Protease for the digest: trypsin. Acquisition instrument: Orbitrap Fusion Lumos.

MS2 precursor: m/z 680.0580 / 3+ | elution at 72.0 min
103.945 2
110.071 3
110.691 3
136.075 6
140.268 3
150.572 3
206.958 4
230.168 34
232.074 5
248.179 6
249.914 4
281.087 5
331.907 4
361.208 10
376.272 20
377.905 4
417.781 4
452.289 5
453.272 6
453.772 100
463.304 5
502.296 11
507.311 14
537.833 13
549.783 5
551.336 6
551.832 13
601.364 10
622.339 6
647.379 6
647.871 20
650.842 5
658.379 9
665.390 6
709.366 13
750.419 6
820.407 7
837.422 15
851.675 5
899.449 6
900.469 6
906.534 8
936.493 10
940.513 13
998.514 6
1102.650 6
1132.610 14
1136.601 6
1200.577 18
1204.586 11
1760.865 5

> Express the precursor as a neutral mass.
2037.152 Da, found by subtracting 1.00728 from the m/z and multiplying the difference by 3.

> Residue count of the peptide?
The peptide has 12 residues.

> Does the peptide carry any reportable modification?
Yes, it carries a TMT 6/10/11-plex tag on the N-terminus, a TMT 6/10/11-plex tag on K1 and a TMT 6/10/11-plex tag on K12.

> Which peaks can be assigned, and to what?
230.168 (whole tag), 376.272 (y(1)), 453.772 (b(4)^2+), 502.296 (b(5)^2+), 507.311 (y(2)), 551.832 (b(6)^2+), 601.364 (b(7)^2+), 622.339 (y(3)), 665.390 (b(8)^2+), 709.366 (y(4)), 820.407 (y(5)-NH3), 837.422 (y(5)), 906.534 (b(4)), 936.493 (y(6)), 1102.650 (b(6)), 1132.610 (y(8))

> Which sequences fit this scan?
(tmt)-K(tmt)FGDPVVQSDMK(tmt) 0.99

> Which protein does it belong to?
Heat shock protein family A (Hsp70) member 1B (LOC105260573, A0ABI7Y0D6), residues 77 to 88.

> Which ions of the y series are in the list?
y1, y2, y3, y4, y5, y6 and y8.

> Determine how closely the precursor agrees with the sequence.
Calc. m/z 680.0585, error -0.8 ppm.